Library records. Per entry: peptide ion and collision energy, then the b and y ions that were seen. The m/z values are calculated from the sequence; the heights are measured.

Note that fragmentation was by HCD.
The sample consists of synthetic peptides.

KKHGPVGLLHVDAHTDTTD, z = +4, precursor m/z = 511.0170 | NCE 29
[
129.102 <288> "b2^2+"
134.045 <999> "y1"
226.142 <17> "b4^2+"
235.092 <440> "y2"
257.197 <181> "b2"
274.669 <37> "b5^2+"
324.203 <93> "b6^2+"
336.140 <47> "y3"
352.714 <14> "b7^2+"
356.554 <161> "b10^3+"
389.577 <31> "b11^3+"
394.256 <69> "b3"
409.256 <83> "b8^2+"
427.919 <42> "b12^3+"
451.278 <25> "b4"
451.598 <11> "b13^3+"
465.798 <288> "b9^2+"
497.284 <106> "b14^3+"
530.967 <66> "b15^3+"
534.327 <318> "b10^2+"
556.236 <23> "y10^2+"
569.309 <644> "b16^3+"
583.861 <34> "b11^2+"
595.624 <20> "y17^3+"
602.992 <322> "b17^3+"
636.674 <68> "b18^3+"
638.322 <17> "y18^3+"
641.375 <63> "b12^2+"
676.893 <51> "b13^2+"
697.831 <44> "y13^2+"
745.423 <50> "b14^2+"
747.365 <20> "y14^2+"
760.311 <11> "y7"
795.892 <17> "y15^2+"
853.460 <17> "b16^2+"
875.338 <37> "y8"
903.984 <7> "b17^2+"
930.588 <35> "b9"
974.406 <24> "y9"
]

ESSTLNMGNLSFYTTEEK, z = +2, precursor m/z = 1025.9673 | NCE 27
[
147.113 <57> "y1"
217.082 <62> "b2"
276.155 <73> "y2"
304.114 <56> "b3"
405.198 <64> "y3"
506.246 <160> "y4"
518.246 <61> "b5"
607.293 <254> "y5"
632.289 <63> "b6"
763.329 <85> "b7"
770.357 <291> "y6"
917.425 <229> "y7"
1004.457 <505> "y8"
1047.478 <49> "b10"
1117.541 <215> "y9"
1231.584 <182> "y10"
1288.606 <999> "y11"
1419.646 <522> "y12"
1533.689 <710> "y13"
1646.773 <92> "y14"
]

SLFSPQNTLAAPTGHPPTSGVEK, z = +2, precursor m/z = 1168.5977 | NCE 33
[
147.113 <9> "y1"
201.123 <118> "b2"
276.155 <20> "y2"
348.192 <76> "b3"
375.224 <6> "y3"
432.245 <30> "y4"
435.224 <49> "b4"
519.277 <39> "y5"
620.325 <32> "y6"
660.335 <8> "b6"
717.378 <110> "y7"
814.430 <999> "y8"
875.426 <21> "b8"
951.489 <109> "y9"
995.005 <17> "y20^2+"
1008.511 <46> "y10"
1068.540 <6> "y21^2+"
1109.559 <18> "y11"
1206.611 <334> "y12"
1277.648 <151> "y13"
1348.686 <155> "y14"
1461.770 <74> "y15"
1522.765 <9> "b15"
1562.817 <42> "y16"
1676.860 <27> "y17"
1901.972 <22> "y19"
]

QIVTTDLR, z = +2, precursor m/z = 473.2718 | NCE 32
[
175.119 <643> "y1"
242.150 <102> "b2"
288.203 <437> "y2"
303.166 <26> "y5^2+"
341.218 <19> "b3"
403.230 <114> "y3"
504.278 <321> "y4"
605.325 <815> "y5"
704.394 <999> "y6"
817.478 <57> "y7"
]